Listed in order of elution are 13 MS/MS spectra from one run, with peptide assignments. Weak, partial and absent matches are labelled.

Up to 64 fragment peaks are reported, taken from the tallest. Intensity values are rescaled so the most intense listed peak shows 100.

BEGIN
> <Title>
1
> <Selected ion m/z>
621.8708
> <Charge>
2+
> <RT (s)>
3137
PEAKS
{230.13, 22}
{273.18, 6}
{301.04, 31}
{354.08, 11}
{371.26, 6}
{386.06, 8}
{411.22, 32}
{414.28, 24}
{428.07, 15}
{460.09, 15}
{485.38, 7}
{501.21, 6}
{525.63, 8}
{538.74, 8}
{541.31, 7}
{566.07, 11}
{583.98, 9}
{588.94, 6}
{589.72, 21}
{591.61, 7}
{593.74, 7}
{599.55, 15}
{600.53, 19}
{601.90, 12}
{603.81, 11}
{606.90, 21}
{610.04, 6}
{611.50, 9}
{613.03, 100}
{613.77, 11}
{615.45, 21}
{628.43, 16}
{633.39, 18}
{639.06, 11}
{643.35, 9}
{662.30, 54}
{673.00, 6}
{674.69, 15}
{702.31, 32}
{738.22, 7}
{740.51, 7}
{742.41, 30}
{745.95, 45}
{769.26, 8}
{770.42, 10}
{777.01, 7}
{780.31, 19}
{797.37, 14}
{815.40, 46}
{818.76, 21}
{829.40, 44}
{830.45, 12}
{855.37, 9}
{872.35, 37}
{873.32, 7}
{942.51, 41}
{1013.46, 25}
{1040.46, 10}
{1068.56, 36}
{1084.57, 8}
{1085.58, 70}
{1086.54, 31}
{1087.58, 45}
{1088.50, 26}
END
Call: [+229.1629]-ALSNSIGPVR 0.99
PTMs: a TMT 6/10/11-plex tag on the N-terminus
Theoretical neutral mass: 1241.7295 Da
Mass error: -2.0 ppm
From protein: Nidogen-1 (NID1, P14543)
Protein's organism: Homo sapiens
Stretches of unproven order: P8-V9
Interpreted peaks: a1 at 273.18 | b1 at 301.04 | y3-NH3 at 354.08 | y3 at 371.26 | y4-NH3 at 411.22 | b2 at 414.28 | y4 at 428.07 | b3 at 501.21 | y5 at 541.31 | prec-H2O(2+) at 613.03 | b4 at 615.45 | y6 at 628.43 | b5 at 702.31 | y7 at 742.41 | b6-H2O at 797.37 | b6 at 815.40 | y8 at 829.40 | y8 M+1 at 830.45 | b7-NH3 at 855.37 | b7 at 872.35 | b7 M+1 at 873.32 | y9 at 942.51 | b9 at 1068.56

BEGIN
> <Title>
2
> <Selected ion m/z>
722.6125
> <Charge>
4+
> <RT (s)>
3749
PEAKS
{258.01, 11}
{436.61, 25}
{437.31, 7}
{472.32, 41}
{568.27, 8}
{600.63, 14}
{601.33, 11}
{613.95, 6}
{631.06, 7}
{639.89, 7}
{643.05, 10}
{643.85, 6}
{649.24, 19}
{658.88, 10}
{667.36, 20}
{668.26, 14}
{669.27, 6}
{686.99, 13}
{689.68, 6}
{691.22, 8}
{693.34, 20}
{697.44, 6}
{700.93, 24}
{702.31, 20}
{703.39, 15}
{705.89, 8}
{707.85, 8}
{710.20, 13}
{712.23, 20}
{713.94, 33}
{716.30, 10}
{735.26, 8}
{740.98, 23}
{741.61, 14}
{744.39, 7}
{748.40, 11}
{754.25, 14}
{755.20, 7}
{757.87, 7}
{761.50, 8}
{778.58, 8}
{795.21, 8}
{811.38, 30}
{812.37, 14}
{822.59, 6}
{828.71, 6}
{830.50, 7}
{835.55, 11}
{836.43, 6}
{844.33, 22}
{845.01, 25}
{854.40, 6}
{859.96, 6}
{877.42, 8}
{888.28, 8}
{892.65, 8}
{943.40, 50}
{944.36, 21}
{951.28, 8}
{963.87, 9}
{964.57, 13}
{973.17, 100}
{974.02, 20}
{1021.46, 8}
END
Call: [+229.1629]-GFPGNP[+15.9949]GAP[+15.9949]GSPGPAGQQGAIGSP[+15.9949]GPAGPR 0.25
Interpreted peaks: b8(2+) at 472.32 | y7-H2O or b12(2+) at 649.24 | y7 at 667.36 | b5 at 702.31 | y8 at 754.25 | y8 M+1 at 755.20 | y9 at 811.38 | y9 M+1 at 812.37 | y19-H2O(2+) at 835.55 | y19(2+) at 844.33 | b8 at 943.40 | b8 M+1 at 944.36 | y22-H2O(2+) at 963.87 | y22(2+) at 973.17

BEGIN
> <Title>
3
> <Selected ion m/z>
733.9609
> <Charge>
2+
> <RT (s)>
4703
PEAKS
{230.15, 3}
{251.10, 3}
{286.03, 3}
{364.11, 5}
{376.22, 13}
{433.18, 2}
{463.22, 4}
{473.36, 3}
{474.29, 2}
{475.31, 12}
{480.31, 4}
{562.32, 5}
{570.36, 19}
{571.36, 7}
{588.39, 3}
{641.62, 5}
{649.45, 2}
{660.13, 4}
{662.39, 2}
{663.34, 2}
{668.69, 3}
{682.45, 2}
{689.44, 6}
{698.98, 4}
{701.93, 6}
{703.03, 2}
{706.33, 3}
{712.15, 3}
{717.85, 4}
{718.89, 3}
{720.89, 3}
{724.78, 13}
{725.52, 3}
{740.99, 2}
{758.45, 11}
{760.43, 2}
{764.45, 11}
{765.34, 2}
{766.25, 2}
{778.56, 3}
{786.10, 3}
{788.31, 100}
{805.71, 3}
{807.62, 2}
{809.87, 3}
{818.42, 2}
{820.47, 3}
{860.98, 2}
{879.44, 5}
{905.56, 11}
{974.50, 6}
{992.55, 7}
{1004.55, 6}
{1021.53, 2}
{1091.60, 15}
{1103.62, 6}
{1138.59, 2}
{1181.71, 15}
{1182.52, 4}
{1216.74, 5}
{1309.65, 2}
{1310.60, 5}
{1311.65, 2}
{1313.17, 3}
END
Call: LHIVVSETLVK[+229.1629] 0.99
PTMs: a TMT 6/10/11-plex tag on K11
Theoretical neutral mass: 1465.9071 Da
Mass error: +0.1 ppm
From protein: Collagen alpha-1(XIV) chain (COL14A1, Q05707)
Protein's organism: Homo sapiens
Stretches of unproven order: L1-H2
Interpreted peaks: b2 at 251.10 | b3 at 364.11 | y1 at 376.22 | b4 at 463.22 | y2 at 475.31 | b5 at 562.32 | y3-H2O at 570.36 | y3 at 588.39 | b6 at 649.45 | y4 at 689.44 | prec-H2O(2+) at 724.78 | b7-H2O at 760.43 | y5 at 818.42 | b8 at 879.44 | y6 at 905.56 | b9-H2O at 974.50 | b9 at 992.55 | y7 at 1004.55 | b10 at 1091.60 | y8 at 1103.62 | y9 at 1216.74

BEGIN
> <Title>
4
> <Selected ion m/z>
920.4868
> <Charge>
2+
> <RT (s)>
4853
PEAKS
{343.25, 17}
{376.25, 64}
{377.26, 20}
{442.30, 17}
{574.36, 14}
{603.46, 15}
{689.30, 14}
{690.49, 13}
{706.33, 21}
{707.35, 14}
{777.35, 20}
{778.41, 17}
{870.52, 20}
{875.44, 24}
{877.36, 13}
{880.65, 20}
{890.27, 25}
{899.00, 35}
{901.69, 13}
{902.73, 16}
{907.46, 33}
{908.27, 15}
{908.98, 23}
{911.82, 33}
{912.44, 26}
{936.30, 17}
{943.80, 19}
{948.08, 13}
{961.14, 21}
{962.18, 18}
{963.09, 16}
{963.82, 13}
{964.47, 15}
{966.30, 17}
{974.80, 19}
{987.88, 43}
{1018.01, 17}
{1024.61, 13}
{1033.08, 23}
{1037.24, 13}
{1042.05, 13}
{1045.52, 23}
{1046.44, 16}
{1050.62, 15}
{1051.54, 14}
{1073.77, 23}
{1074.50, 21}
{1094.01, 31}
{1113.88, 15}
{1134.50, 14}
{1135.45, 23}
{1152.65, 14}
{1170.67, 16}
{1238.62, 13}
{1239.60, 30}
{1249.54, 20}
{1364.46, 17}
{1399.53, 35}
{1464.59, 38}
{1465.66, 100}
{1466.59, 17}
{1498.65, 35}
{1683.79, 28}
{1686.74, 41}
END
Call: [+229.1629]-IVC[+57.0215]STSWANTDK[+229.1629] 0.99
PTMs: a TMT 6/10/11-plex tag on the N-terminus, carbamidomethylation on C3 and a TMT 6/10/11-plex tag on K12
Theoretical neutral mass: 1838.9602 Da
Mass error: -0.6 ppm
From protein: Collagen alpha-1(XIV) chain (COL14A1, Q05707)
Protein's organism: Homo sapiens
Stretches of unproven order: N9-D11
Interpreted peaks: b1 at 343.25 | y1 at 376.25 | y1 M+1 at 377.26 | b2 at 442.30 | a3 or y3-H2O at 574.36 | b4 at 689.30 | y4 at 706.33 | y5 at 777.35 | b6 at 877.36 | prec-H2O(2+) at 911.82 | b7-H2O at 1045.52 | b7-H2O M+1 at 1046.44 | y7 at 1050.62 | b8 at 1134.50 | y9 at 1238.62 | b11 at 1464.59

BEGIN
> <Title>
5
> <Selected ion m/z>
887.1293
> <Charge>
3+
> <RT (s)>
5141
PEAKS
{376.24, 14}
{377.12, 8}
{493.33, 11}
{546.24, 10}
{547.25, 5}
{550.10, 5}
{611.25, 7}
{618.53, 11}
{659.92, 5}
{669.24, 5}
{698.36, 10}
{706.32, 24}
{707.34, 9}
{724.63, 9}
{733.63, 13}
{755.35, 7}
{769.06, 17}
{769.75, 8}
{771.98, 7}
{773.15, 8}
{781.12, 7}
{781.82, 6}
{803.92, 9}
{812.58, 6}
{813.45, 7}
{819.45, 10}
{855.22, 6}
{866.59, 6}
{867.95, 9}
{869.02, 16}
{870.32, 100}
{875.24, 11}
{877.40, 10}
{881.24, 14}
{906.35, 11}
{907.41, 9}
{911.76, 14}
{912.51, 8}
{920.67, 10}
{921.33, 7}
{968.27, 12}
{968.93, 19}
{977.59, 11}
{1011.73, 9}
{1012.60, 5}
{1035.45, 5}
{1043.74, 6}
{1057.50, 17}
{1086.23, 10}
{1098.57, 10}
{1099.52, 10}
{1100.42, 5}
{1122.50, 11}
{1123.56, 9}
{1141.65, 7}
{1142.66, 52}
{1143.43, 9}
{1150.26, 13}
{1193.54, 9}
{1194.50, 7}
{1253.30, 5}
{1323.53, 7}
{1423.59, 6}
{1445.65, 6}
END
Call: [+229.1629]-MPHVQ[+0.9840]YIHTEASESLC[+57.0215]GLK[+229.1629] 0.65; else [+229.1629]-MPHVQYIHTEASESLC[+57.0215]GLK[+229.1629] isolated at M+1 0.10
Either deamidation, or the instrument picked a heavier isotope.
Interpreted peaks (best match): y1 at 376.24 | y3 at 546.24 | b9(2+) at 669.24 | y4 at 706.32 | y4 M+1 at 707.34 | b10(2+) at 733.63 | b11(2+) at 769.75 | y12-H2O(2+) at 771.98 | y12(2+) at 781.12 | b12-H2O(2+) at 803.92 | y5 at 819.45 | b13(2+) at 877.40 | prec-H2O(3+) at 881.24 | y6 at 906.35 | b14(2+) at 921.33 | b15-NH3(2+) or b15-H2O(2+) at 968.93 | b15(2+) at 977.59 | y7 at 1035.45 | b16(2+) at 1057.50 | b17(2+) at 1086.23 | b7 at 1099.52 | b7 M+1 at 1100.42 | y8 at 1122.50 | y8 M+1 at 1123.56 | b18(2+) at 1142.66 | y18(2+) at 1150.26 | y9 at 1193.54 | y9 M+1 at 1194.50 | y11 at 1423.59

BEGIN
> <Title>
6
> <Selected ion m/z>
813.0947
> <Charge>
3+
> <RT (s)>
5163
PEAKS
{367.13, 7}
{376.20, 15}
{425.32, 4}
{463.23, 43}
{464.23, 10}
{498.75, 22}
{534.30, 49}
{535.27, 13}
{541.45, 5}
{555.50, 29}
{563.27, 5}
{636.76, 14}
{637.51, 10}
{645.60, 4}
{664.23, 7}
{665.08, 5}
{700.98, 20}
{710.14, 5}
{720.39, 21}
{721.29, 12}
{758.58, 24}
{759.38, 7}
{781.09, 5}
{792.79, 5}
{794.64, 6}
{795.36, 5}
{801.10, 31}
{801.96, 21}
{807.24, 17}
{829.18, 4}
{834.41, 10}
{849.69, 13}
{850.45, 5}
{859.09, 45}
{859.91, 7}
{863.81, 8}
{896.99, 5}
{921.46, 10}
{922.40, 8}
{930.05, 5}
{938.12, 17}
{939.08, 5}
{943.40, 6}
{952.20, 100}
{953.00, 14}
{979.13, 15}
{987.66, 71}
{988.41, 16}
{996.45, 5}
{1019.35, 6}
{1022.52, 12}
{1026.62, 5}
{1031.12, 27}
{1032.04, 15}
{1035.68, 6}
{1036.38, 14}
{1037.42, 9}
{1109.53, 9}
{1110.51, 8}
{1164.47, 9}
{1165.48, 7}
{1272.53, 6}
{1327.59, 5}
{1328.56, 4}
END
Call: [+229.1629]-HPVTGQFLYQDSNWASK[+229.1629] isolated at M+1 0.90
PTMs: a TMT 6/10/11-plex tag on the N-terminus and a TMT 6/10/11-plex tag on K17
Theoretical neutral mass: 2435.2639 Da
From protein: Transferrin receptor protein 1 (TFRC, P02786)
Protein's organism: Homo sapiens
Stretches of unproven order: P2-V3, T4-Q6
Interpreted peaks: b1 at 367.13 | y1 at 376.20 | b6(2+) at 425.32 | y2 at 463.23 | b7(2+) at 498.75 | y3 at 534.30 | b8(2+) at 555.50 | b3 at 563.27 | b9(2+) at 636.76 | b10(2+) at 700.98 | y4 at 720.39 | b11(2+) at 758.58 | y11(2+) at 794.64 | y5 at 834.41 | b13(2+) at 859.09 | y6 at 921.46 | y6 M+1 at 922.40 | b14(2+) at 952.20 | b15(2+) at 987.66 | b7 at 996.45 | y7-NH3 at 1019.35 | y16-H2O(2+) at 1026.62 | b16(2+) at 1031.12 | y16(2+) at 1035.68 | y7 at 1036.38 | y7 M+1 at 1037.42 | b8 at 1109.53 | y8 at 1164.47 | y8 M+1 at 1165.48 | b9 at 1272.53 | y9 at 1327.59 | y9 M+1 at 1328.56

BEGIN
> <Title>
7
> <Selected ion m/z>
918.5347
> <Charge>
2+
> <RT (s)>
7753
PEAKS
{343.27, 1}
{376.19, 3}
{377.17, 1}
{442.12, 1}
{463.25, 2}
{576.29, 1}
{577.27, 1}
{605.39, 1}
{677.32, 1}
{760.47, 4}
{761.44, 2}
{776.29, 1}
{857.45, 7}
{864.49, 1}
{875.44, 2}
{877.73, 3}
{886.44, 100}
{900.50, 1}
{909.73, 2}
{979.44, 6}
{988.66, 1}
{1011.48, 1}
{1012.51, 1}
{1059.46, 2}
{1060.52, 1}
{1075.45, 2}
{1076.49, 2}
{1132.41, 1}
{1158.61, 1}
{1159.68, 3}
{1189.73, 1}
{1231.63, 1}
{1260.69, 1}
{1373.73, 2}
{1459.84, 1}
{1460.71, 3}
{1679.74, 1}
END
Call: no confident match

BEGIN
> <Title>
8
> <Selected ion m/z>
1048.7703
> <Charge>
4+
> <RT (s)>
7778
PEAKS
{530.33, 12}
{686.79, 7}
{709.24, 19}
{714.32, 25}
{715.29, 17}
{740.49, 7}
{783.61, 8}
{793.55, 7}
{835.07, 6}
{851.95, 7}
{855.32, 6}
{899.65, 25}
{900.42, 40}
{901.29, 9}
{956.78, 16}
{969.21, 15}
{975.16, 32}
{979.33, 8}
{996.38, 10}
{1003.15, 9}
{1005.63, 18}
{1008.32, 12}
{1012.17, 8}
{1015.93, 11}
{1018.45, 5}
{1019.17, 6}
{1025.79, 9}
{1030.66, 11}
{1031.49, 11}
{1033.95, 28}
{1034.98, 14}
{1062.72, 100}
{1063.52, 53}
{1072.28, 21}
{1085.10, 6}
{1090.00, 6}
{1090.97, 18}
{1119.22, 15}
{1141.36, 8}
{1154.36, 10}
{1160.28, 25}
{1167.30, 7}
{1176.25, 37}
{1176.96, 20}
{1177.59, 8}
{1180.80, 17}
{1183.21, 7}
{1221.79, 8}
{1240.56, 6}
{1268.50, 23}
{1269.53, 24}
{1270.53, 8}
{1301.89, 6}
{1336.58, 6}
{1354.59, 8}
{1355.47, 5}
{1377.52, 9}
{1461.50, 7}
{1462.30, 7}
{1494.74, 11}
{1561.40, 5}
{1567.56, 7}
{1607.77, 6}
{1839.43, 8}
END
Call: [+229.1629]-WNPSPPAC[+57.0215]EPNSC[+57.0215]INLPDIPHASWETYPRPTK[+229.1629] isolated at M+2 0.75; else [+229.1629]-WNPSPPAC[+57.0215]EPNSC[+57.0215]IN[+0.9840]LPDIPHASWETYPRPTK[+229.1629] isolated at M+1 0.10; else [+229.1629]-WNPSPPAC[+57.0215]EPN[+0.9840]SC[+57.0215]INLPDIPHASWETYPRPTK[+229.1629] isolated at M+1 0.05
Either deamidation, or the instrument picked a heavier isotope.
From protein: C4b-binding protein alpha chain (C4BPA, P04003)
Protein's organism: Homo sapiens
Interpreted peaks (best match): b2 at 530.33 | b4 at 714.32 | y13(2+) at 900.42 | y14(2+) at 956.78 | y23(3+) at 975.16 | b7 at 979.33 | b16(2+) at 1033.95 | y16(2+) at 1062.72 | y17(2+) at 1119.22 | y18-H2O(2+) at 1167.30 | y18(2+) at 1176.25 | a9 at 1240.56 | b9 at 1268.50

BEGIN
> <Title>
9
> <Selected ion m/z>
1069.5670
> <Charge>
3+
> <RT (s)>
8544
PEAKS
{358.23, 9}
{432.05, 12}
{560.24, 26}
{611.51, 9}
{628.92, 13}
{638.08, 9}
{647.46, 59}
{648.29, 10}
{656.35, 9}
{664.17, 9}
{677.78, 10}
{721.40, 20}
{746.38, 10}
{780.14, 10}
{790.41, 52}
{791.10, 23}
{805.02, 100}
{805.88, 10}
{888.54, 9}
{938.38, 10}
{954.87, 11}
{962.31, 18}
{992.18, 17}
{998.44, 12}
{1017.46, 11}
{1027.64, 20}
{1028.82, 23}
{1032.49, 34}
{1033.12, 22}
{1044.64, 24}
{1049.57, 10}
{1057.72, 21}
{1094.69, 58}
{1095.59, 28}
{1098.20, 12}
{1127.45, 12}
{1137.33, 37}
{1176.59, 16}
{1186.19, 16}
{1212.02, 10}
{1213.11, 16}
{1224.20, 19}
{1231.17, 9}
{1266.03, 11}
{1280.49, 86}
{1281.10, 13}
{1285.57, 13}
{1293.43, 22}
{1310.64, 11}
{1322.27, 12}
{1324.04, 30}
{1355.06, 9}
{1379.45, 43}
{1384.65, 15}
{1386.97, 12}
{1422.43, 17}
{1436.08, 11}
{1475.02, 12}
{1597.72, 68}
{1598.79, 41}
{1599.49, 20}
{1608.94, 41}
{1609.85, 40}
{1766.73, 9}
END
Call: [+229.1629]-Q[+0.9840]PSWDPSPVSSTVPAPSPLSAAAVSPSK[+229.1629] 0.30; else [+229.1629]-QPSWDPSPVSSTVPAPSPLSAAAVSPSK[+229.1629] isolated at M+1 0.05
Either deamidation, or the instrument picked a heavier isotope.
Interpreted peaks (best match): y1-H2O at 358.23 | y3 at 560.24 | y11(2+) at 628.92 | y4 at 647.46 | y4 M+1 at 648.29 | y5 at 746.38 | y15(2+) at 805.02 | y7 at 888.54 | y19(2+) at 992.18 | b24(2+) at 1280.49 | b25(2+) at 1324.04 | y15 at 1608.94 | y15 M+1 at 1609.85 | b15 at 1766.73

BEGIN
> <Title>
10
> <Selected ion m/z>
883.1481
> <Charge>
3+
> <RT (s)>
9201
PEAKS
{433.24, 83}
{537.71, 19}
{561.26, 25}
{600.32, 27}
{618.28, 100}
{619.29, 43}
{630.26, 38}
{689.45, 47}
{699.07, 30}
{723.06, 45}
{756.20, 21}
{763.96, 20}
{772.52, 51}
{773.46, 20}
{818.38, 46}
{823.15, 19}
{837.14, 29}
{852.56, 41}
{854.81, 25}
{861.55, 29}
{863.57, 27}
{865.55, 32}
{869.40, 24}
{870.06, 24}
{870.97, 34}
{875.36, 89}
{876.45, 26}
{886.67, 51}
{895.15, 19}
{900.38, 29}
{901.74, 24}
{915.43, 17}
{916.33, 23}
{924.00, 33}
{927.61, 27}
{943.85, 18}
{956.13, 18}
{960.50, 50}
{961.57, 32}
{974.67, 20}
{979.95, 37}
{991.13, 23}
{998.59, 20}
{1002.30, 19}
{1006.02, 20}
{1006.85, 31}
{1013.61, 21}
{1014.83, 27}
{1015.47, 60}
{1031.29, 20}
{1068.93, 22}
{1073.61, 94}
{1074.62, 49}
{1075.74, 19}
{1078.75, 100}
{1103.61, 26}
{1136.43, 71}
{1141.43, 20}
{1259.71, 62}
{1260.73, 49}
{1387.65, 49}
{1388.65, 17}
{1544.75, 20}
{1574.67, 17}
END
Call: [+229.1629]-TSTASGLLLWQ[+0.9840]GVEVGEAGQGK[+229.1629] 0.25
Interpreted peaks: y2 at 433.24 | y3 at 561.26 | y4-H2O at 600.32 | y4 at 618.28 | y4 M+1 at 619.29 | y11(2+) at 630.26 | y5 at 689.45 | b13-H2O(2+) at 763.96 | y6 at 818.38 | y7 at 875.36 | y7 M+1 at 876.45 | b16(2+) at 915.43 | b8 at 960.50 | b8 M+1 at 961.57 | b17(2+) at 979.95 | b18(2+) at 1015.47 | b9 at 1073.61 | b9 M+1 at 1074.62 | y9 at 1103.61 | b21(2+) at 1136.43 | b10 or y11 at 1259.71 | b13 at 1544.75 | y13 at 1574.67

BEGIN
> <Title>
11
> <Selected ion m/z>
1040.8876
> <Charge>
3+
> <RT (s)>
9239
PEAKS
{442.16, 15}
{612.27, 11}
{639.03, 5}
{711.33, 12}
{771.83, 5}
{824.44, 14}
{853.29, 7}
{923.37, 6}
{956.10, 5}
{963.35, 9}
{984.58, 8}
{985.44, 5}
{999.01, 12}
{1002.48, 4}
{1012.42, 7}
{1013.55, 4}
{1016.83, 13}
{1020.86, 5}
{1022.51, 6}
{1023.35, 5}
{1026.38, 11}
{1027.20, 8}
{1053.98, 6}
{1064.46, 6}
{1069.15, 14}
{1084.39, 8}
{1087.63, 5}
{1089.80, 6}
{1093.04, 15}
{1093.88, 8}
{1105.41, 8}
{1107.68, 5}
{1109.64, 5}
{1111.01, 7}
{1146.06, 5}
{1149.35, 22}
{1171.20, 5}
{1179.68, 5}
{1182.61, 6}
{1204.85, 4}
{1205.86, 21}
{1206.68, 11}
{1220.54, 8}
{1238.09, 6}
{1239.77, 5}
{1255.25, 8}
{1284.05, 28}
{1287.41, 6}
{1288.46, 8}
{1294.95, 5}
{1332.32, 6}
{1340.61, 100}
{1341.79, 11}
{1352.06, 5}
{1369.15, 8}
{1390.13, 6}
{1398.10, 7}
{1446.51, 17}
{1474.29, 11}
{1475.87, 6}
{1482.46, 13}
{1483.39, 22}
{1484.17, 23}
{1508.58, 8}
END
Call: [+229.1629]-PDLGVLC[+57.0215]PTGC[+57.0215]QLQEALLQQERPIR 0.90
PTMs: a TMT 6/10/11-plex tag on the N-terminus, carbamidomethylation on C7 and carbamidomethylation on C11
Theoretical neutral mass: 3119.6423 Da
Mass error: -0.4 ppm
From protein: Fibrinogen beta chain (FGB, P02675)
Protein's organism: Homo sapiens
Stretches of unproven order: P1-D2, P8-T9, C11-R25
Interpreted peaks: b2 at 442.16 | b4 at 612.27 | b5 at 711.33 | b6 at 824.44 | b7 at 984.58 | b7 M+1 at 985.44 | y8-NH3 at 1022.51 | y18(2+) at 1069.15 | y19(2+) at 1149.35 | b9 at 1182.61 | y20(2+) at 1205.86 | b10 at 1239.77 | y21(2+) at 1255.25 | y22(2+) at 1284.05 | y23(2+) at 1340.61

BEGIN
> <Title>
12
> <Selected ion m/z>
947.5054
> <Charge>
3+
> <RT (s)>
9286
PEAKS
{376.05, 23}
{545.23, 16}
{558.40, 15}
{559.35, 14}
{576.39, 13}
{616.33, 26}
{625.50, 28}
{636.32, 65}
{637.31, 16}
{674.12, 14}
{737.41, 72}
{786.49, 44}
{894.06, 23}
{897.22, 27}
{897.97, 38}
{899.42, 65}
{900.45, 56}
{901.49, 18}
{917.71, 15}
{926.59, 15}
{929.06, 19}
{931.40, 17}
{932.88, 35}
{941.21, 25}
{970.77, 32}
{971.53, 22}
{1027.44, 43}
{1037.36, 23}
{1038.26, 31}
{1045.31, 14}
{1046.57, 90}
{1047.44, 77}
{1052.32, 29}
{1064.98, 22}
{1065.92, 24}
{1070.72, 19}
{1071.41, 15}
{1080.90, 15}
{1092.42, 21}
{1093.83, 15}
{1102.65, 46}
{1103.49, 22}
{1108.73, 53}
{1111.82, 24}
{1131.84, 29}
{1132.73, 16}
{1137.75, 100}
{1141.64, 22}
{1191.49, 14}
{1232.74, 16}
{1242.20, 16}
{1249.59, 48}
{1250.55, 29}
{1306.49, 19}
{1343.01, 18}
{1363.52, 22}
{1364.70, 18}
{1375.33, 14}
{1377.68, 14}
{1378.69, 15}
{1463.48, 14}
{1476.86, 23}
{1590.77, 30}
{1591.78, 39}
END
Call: [+229.1629]-GATVVELFPYAVN[+0.9840]PDHYTPYK[+229.1629] 0.50; else [+229.1629]-GATVVELFPYAVNPDHYTPYK[+229.1629] isolated at M+1 0.45
Either deamidation, or the instrument picked a heavier isotope.
From protein: Protein O-linked-mannose beta-1,4-N-acetylglucosaminyltransferase 2 (POMGNT2, Q8NAT1)
Protein's organism: Homo sapiens
Interpreted peaks (best match): b4 at 558.40 | y8(2+) at 625.50 | y3 at 636.32 | y3 M+1 at 637.31 | y4 at 737.41 | b6 at 786.49 | y13(2+) at 897.97 | b7 at 899.42 | y5 at 900.45 | y5 M+1 at 901.49 | b8 at 1046.57 | y16(2+) at 1092.42 | y18(2+) at 1191.49 | y19(2+) at 1242.20 | y8 at 1249.59 | y8 M+1 at 1250.55 | b11 at 1377.68 | b12 at 1476.86 | b13 at 1591.78

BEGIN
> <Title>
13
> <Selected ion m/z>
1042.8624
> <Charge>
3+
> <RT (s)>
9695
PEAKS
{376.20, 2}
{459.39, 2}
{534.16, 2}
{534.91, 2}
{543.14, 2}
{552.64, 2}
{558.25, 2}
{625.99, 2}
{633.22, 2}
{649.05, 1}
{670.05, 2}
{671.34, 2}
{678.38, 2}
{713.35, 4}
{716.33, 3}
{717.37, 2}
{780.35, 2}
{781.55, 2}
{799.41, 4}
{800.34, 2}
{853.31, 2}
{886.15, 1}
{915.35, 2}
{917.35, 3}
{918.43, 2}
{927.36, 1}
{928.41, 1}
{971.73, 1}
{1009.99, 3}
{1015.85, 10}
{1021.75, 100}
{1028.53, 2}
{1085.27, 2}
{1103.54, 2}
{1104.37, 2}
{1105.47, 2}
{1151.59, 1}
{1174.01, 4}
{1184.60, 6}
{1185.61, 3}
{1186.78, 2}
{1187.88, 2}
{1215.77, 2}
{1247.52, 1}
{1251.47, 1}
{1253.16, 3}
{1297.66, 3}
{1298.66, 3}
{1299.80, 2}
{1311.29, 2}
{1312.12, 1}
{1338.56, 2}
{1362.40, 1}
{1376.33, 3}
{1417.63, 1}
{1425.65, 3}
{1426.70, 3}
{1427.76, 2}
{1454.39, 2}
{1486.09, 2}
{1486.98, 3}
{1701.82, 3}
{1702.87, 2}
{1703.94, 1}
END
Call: not identified

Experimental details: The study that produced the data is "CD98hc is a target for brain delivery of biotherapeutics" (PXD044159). The analysed material came from Homo sapiens. Digest: trypsin. Instrument = Orbitrap Fusion; fragmentation = CID. Fragment tolerance: 0.5 m/z.